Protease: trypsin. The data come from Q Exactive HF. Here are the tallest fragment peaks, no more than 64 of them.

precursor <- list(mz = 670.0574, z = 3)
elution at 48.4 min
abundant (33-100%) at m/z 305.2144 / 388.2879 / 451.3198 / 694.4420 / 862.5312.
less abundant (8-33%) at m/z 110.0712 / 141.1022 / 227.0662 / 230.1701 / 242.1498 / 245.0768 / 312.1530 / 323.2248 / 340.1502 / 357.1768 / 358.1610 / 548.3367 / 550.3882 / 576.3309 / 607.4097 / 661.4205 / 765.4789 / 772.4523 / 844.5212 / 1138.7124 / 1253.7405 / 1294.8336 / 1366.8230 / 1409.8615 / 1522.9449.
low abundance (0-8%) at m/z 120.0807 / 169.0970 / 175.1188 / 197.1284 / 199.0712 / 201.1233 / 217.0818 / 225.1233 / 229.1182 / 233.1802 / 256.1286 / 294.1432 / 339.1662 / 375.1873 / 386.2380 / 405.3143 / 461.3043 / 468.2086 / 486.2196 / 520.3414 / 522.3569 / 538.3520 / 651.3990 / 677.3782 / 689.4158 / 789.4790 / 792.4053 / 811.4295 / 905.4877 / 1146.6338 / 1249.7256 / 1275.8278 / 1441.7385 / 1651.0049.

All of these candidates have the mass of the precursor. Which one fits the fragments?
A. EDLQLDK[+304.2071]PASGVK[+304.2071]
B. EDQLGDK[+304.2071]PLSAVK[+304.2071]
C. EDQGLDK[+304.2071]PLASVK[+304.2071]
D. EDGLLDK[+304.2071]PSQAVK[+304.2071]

A, EDLQLDK[+304.2071]PASGVK[+304.2071]. b and y ions with a match: 14 for A, 5 for B, 3 for C and 3 for D.

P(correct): 0.99
Fragment ions: internal PA-CO = 141.1022, internal PA = 169.0970, internal DL-CO = 201.1233, a2 = 217.0818, b2-H2O = 227.0662, internal DL = 229.1182, internal LQ = 242.1498, b2 = 245.0768, internal PAS = 256.1286, whole tag = 305.2144, b3-H2O = 340.1502, internal DLQ = 357.1768, b3 = 358.1610, y1 = 451.3198, b4-H2O = 468.2086, b4 = 486.2196, internal DK[+304.2071]-CO = 520.3414, internal DK[+304.2071] = 548.3367, y2 = 550.3882, y3 = 607.4097, internal LDK[+304.2071] = 661.4205, y4 = 694.4420, y5 = 765.4789, internal QLDK[+304.2071] = 789.4790, y6-H2O = 844.5212, y6 = 862.5312, b7 = 1146.6338, y7 = 1294.8336, y8 = 1409.8615, b11-NH3 = 1441.7385, y9 = 1522.9449, y10 = 1651.0049